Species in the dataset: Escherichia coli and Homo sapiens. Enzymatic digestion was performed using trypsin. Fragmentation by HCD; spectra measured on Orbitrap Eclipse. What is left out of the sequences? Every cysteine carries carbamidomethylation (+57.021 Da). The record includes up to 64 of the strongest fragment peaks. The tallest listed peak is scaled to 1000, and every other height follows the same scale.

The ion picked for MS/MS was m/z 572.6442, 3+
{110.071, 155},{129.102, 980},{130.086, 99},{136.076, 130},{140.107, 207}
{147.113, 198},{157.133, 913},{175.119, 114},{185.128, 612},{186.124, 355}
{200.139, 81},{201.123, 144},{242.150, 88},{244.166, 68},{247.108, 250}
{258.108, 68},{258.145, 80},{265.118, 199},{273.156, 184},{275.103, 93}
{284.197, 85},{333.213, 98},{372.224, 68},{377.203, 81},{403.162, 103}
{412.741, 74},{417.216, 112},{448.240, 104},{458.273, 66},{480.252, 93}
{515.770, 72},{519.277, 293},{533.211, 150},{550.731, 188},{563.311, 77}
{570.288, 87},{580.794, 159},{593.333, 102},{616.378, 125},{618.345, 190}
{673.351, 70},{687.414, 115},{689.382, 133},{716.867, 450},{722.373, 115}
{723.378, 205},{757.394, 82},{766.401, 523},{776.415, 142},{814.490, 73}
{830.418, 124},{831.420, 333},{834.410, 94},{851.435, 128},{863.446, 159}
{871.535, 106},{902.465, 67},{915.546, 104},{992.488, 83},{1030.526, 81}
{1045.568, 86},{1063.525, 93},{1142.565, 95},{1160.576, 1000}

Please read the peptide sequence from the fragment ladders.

Since the precursor at m/z 572.6442 has charge 3+, its neutral mass is 1714.911 Da.

The y series goes from the C-terminus, and its starting value is water plus a proton (19.018):
y1 147.113: +128.095 = K
y3 377.203: +230.090 = a gap, perhaps E + T, or M + V
y4 448.240: +71.037 = A
y5 519.277: +71.037 = A
y6 618.345: +99.068 = V
y7 689.382: +71.037 = A
y8 776.415: +87.033 = S
y9 863.446: +87.031 = S
y10 992.488: +129.042 = E
y11 1063.525: +71.037 = A
y12 1160.576: +97.051 = P
Remaining mass between the last y ion and MH+: 555.34 = a gap (residues unknown)

Start at 1.007 (a proton) and follow the b series from the N-terminus:
b2 185.128: +184.121 = a gap, perhaps A + L/I
b3 284.197: +99.069 = V

Given the precursor mass, the b ion at 284.197 and the y ion at 1160.576 break bonds that are 272.15 apart: a gap (residues unknown)

Combined: {184.121}V{272.15}PAESSAVAA{230.090}K. These steps give only the mass of each gap.

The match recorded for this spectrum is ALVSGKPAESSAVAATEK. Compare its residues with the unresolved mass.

AL weighs 184.121, for the gap of 184.121.
SGK weighs 272.148, for the gap of 272.15.
TE weighs 230.090, for the gap of 230.090.
The peptide's calculated mass is 1714.910 Da.

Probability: 99%
Peak identities: y(1)-H2O 129.102, y(1)-NH3 130.086, y(1) 147.113, a(2) 157.133, b(2) 185.128, int. GK 186.124, int. AVA 242.150, y(2)-H2O 258.145, int. SGK 273.156, b(3) 284.197, int. VSGK 372.224, y(3) 377.203, y(4) 448.240, y(5) 519.277, y(12)^2+ 580.794, y(6) 618.345, y(14)^2+ 673.351, y(7) 689.382, y(15)^2+ 716.867, y(16)-H2O^2+ 757.394, y(16)^2+ 766.401, y(8) 776.415, y(9) 863.446, y(10) 992.488, y(11) 1063.525, y(12)-H2O 1142.565, y(12) 1160.576
Probable second peptide in the scan: EYQELM[Oxidation]SVK/2 at m/z 571.77, with y(3) 333.213, y(4) 480.252, y(5) 593.333, y(6) 722.373